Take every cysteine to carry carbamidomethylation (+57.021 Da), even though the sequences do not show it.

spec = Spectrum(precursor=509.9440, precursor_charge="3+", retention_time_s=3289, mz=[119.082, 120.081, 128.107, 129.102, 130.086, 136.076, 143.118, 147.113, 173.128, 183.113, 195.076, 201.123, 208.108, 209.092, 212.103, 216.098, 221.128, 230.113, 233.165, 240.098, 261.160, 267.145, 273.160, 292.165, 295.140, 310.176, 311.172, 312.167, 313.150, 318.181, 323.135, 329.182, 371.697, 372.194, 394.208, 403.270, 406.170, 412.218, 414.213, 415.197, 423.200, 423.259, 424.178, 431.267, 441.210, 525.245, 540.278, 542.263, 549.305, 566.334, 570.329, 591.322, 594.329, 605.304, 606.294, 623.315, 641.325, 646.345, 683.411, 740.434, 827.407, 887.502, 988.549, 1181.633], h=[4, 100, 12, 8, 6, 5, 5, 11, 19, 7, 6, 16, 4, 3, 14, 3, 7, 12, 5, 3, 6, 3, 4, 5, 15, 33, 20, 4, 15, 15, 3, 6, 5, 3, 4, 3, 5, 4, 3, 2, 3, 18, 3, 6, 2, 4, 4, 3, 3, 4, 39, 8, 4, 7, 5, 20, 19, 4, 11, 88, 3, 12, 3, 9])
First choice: VTQPNTFGLFLYK
Posterior probability: 0.99
Modifications: none
Chemical formula: C74H110N16O19
Theoretical neutral mass: 1526.8133 Da
Precursor mass error: -2.1 ppm
Bond coverage: 10 of 12
Residues the ladder does not order: V1-T2, P4-N5
Annotated peaks: 120.08 (imm F), 129.10 (y1-18), 130.09 (y1-17), 136.08 (imm Y), 147.11 (y1), 173.13 (a2), 183.11 (b2-18), 201.12 (b2), 212.10 (int(PN)), 216.10 (int(NT)), 230.11 (int(TQ)), 233.17 (int(LF-28)), 261.16 (int(LF)), 292.17 (y2-18), 295.14 (int(PNT-18)), 310.18 (y2), 311.17 (b3-18), 313.15 (int(PNT)), 318.18 (int(FGL)), 329.18 (b3), 423.26 (y3), 431.27 (int(GLFL)), 441.21 (int(TQPN)), 540.28 (b5), 570.33 (y4), 591.32 (y10-18(2+)), 623.32 (b6-18), 641.33 (b6), 683.41 (y5), 740.43 (y6), 827.41 (b8-18), 887.50 (y7), 988.55 (y8), 1181.63 (y10-18)

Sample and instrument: The biological source of the sample is Homo sapiens. Protease: trypsin. Note that fragmentation was by HCD.